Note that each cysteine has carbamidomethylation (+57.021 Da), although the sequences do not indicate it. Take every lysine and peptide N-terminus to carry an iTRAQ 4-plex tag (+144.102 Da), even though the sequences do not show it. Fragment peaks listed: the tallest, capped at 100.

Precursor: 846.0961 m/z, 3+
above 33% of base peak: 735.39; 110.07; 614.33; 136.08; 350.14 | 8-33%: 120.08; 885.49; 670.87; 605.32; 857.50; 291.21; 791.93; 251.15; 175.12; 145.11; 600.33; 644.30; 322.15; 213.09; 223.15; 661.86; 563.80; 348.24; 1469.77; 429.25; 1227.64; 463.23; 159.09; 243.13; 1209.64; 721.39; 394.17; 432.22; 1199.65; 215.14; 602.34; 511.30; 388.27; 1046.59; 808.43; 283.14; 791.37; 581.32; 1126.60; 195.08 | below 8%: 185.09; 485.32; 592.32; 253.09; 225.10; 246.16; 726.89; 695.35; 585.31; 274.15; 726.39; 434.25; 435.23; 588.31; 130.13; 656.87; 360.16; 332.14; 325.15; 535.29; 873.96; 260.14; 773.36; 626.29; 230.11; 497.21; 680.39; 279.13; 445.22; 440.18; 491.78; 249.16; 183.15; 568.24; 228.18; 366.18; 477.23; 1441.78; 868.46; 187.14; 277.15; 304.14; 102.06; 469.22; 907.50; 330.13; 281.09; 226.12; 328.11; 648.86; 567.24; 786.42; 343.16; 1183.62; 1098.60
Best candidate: EATRPSVPSGTLELYFPDHLY
P(correct): 99%
Elemental formula: C114[13C]3H174N27[15N]O35
Monoisotopic mass: 2535.2767 Da
Matched intensity: 69%
Backbone bonds with an ion: 14 of 20
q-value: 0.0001
From protein: Tektin bundle-interacting protein 1 (Tektip1, A6H6Q4)
Organism: Mus musculus
Stretches of unproven order: A2-R4, P5-S6, P17-D18, H19-Y21
Peak assignments:
102.06 → imm(E)
110.07 → imm(H)
120.08 → imm(F)
136.08 → imm(Y)
145.11 → intact tag
185.09 → PS internal
187.14 → TL-CO internal
213.09 → PD internal
215.14 → TL internal
223.15 → HL-CO internal
225.10 → DH-CO internal
243.13 → LE internal
246.16 → a1
251.15 → HL internal
253.09 → DH internal
274.15 → b1
277.15 → y2-H2O
343.16 → PSGT internal
350.14 → PDH internal
360.16 → FPD internal
366.18 → DHL internal
432.22 → y3
463.23 → PDHL internal
491.78 → b8++
497.21 → FPDH internal
535.29 → b9++
563.80 → b10++
585.31 → b4-NH3
602.34 → b4
605.32 → b11-H2O++
614.33 → b11++
626.29 → y5-H2O
644.30 → y5
661.86 → b12-H2O++
670.87 → b12++
726.39 → b13-H2O++
726.89 → b13-H2O++ iso1
735.39 → b13++
773.36 → y6-H2O
786.42 → b6
791.37 → y6
791.93 → b14++
857.50 → a7
868.46 → b7-NH3
885.49 → b7
1098.60 → a10
1126.60 → b10
1199.65 → a11
1209.64 → b11-H2O
1227.64 → b11
1441.78 → a13
1469.77 → b13

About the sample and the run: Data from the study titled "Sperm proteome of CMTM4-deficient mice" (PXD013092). The biological source of the sample is Mus musculus. Sample conditions: material: sperm; itraq mix: Cmtm4 knockout and wild type. Proteins were digested with trypsin. The measurements were made on Q Exactive.